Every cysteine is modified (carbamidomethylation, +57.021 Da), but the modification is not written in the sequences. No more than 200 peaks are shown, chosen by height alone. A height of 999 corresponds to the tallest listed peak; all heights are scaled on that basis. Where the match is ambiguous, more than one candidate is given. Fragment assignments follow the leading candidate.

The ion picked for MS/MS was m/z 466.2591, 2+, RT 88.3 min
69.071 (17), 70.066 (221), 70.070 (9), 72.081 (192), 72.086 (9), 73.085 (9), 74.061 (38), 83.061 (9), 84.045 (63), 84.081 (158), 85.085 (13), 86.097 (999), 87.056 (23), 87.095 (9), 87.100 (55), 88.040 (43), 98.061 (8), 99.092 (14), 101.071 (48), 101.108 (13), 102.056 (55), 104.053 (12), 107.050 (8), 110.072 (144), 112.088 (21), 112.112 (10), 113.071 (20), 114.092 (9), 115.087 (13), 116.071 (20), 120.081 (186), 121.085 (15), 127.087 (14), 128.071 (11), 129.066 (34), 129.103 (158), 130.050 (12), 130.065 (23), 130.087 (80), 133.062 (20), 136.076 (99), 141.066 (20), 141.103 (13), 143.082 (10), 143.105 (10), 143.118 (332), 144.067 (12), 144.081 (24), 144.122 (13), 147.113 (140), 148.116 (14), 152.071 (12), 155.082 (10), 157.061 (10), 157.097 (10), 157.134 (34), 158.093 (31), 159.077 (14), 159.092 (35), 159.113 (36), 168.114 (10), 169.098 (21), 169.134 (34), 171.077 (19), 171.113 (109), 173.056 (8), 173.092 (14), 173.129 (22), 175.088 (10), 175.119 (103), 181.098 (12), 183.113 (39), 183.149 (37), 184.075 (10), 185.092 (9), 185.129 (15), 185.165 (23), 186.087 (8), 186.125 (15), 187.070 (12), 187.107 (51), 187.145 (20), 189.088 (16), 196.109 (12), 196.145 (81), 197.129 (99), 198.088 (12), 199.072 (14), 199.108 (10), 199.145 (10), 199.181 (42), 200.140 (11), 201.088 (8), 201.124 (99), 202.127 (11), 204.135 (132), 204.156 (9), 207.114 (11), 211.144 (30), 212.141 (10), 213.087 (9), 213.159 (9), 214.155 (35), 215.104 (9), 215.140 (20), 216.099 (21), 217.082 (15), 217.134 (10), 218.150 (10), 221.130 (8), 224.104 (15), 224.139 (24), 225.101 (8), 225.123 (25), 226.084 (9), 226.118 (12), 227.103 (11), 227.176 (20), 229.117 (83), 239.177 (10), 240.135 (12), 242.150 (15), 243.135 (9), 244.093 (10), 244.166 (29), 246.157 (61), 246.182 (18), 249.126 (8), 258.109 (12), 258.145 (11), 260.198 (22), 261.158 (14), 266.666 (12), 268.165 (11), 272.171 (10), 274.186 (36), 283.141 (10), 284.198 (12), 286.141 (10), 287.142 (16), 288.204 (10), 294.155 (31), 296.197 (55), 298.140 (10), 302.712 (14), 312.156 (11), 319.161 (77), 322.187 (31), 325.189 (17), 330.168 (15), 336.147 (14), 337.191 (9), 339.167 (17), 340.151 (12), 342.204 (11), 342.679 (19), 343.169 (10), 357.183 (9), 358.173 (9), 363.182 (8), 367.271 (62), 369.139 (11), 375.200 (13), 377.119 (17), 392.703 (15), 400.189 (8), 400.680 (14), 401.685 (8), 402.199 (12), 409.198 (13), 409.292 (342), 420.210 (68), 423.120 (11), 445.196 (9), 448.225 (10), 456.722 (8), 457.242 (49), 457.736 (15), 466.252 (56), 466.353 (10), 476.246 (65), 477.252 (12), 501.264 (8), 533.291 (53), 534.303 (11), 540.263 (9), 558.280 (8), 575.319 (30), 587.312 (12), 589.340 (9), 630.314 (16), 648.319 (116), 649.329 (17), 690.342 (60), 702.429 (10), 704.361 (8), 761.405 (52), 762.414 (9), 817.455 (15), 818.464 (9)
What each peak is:
74.061 → imm(T)
84.081 → imm(K-NH3)
85.085 → imm(K-NH3) 13C
86.097 → imm(L/I)
87.100 → imm(L/I) 13C
88.040 → imm(D)
101.108 → imm(K)
129.103 → y1-H2O+
130.087 → y1-NH3+
143.118 → a2+
144.122 → a2+ 13C
147.113 → y1+
148.116 → y1+ 13C
171.113 → b2+
186.125 → y2-H2O+
187.107 → y2-NH3+
204.135 → y2+
258.145 → y5-H2O++
284.198 → b3+
312.156 → int. DLT-H2O
319.161 → y3+
330.168 → int. DLT
342.204 → int. LID
402.199 → y4-H2O+
420.210 → y4+
445.196 → int. DLTN(deam)
533.291 → y5+
630.314 → y6-H2O+
648.319 → y6+
761.405 → y7+
762.414 → y7+ 13C
Matches: {"GLIDLTN(deam)GK": "99%"}
Modifications: deamidation on N7; Theoretical neutral mass: 930.5022 Da; Mass error: +1.5 ppm; Intensity explained: 39%; Backbone bonds with an ion: 7 of 8

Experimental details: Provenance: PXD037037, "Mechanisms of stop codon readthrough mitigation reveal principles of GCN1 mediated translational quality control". Organisms in this study: Caenorhabditis elegans and Homo sapiens. Protease used: trypsin. Instrument = Q Exactive HF; fragmentation = HCD.